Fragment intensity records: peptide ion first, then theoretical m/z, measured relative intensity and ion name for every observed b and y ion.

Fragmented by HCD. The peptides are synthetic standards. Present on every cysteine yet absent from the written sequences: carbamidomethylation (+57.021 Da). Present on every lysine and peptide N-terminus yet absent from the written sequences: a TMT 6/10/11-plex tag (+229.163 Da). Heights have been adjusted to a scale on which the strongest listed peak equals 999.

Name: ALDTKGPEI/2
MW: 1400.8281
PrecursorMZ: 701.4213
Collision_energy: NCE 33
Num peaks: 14
301.207 310 b1
358.197 50 y3
414.291 180 b2
494.316 410 b5++
522.826 300 b6++
529.318 949 b3
571.353 50 b7++
630.366 110 b4
635.874 999 b8++
772.477 130 y5
873.524 679 y6
988.551 160 y7
1044.645 40 b6
1101.635 160 y8

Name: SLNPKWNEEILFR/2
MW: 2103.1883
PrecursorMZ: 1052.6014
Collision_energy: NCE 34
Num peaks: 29
175.119 619 y1
317.202 689 b1
322.187 150 y2
430.286 559 b2
435.271 130 y3
544.329 889 b3
548.355 470 y4
649.885 150 b7++
677.398 370 y5
714.406 180 b8++
778.927 999 b9++
780.940 679 y10++
806.441 100 y6
835.469 400 b10++
837.962 200 y11++
892.011 340 b11++
894.504 130 y12++
920.484 240 y7
965.546 120 b12++
998.640 250 b5
1106.563 400 y8
1298.762 120 b7
1427.805 130 b8
1463.821 130 y9
1556.847 180 b9
1560.874 659 y10
1674.917 260 y11
1788.001 110 y12
1930.084 160 b12

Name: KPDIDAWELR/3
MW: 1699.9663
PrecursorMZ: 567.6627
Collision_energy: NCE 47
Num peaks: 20
175.119 999 y1
288.203 859 y2
294.218 150 b1++
342.744 10 b2++
395.198 20 y6++
400.258 709 b3++
417.246 60 y3
456.800 40 b4++
514.313 779 b5++
549.832 100 b6++
587.428 130 b1
603.325 50 y4
674.362 420 y5
789.389 50 y6
799.508 40 b3
902.473 120 y7
1017.500 20 y8
1027.619 50 b5
1098.656 20 b6
1114.553 80 y9

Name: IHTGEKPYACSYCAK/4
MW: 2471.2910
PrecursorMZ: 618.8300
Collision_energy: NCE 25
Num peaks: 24
240.660 30 b2++
304.175 220 y3++
375.566 90 b6+++
376.276 350 y1
384.216 30 b5++
385.707 120 y4++
447.313 639 y2
462.271 80 b8+++
480.313 30 b2
485.950 160 b9+++
509.238 50 y6++
539.294 240 b10+++
562.845 260 b6++
568.304 480 b11+++
607.344 999 y3
622.659 170 b12+++
676.002 240 b13+++
699.681 70 b14+++
728.422 240 b9++
770.407 190 y4
808.437 170 b10++
851.953 310 b11++
857.439 110 y5
933.485 320 b12++

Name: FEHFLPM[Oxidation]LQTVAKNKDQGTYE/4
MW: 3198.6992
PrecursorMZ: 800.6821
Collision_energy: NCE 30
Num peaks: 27
148.060 10 y1
311.124 50 y2
322.174 609 b3++
377.239 30 b1
395.708 999 b4++
452.250 420 b5++
500.776 50 b6++
506.281 140 b2
574.294 230 b7++
597.251 40 y5
630.836 50 b8++
643.340 569 b3
694.865 40 b9++
766.412 839 y16+++
770.922 60 y9++
790.409 440 b4
804.107 40 y17+++
806.441 160 y10++
855.975 130 y11++
868.492 20 b16+++
903.493 599 b5
906.499 270 y12++
970.528 210 y13++
1027.070 250 y14++
1100.588 50 y15++
1149.114 230 y16++
1183.579 20 y8

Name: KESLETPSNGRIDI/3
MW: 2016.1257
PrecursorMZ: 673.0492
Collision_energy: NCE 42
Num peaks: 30
132.102 50 y1
247.129 120 y2
294.218 130 b1++
358.739 460 b2++
402.255 739 b3++
436.235 50 y8++
458.797 340 b4++
516.314 40 y4
523.318 999 b5++
573.336 120 y5
573.842 470 b6++
587.428 110 b1
622.369 30 b7++
665.885 80 b8++
687.378 100 y6
716.471 70 b2
722.906 50 b9++
751.417 100 b10++
774.410 200 y7
803.503 80 b3
829.467 40 b11++
871.463 400 y8
916.587 80 b4
943.523 30 b13++
972.511 170 y9
1045.629 130 b5
1101.553 90 y10
1146.677 50 b6
1301.670 60 y12
1430.712 30 y13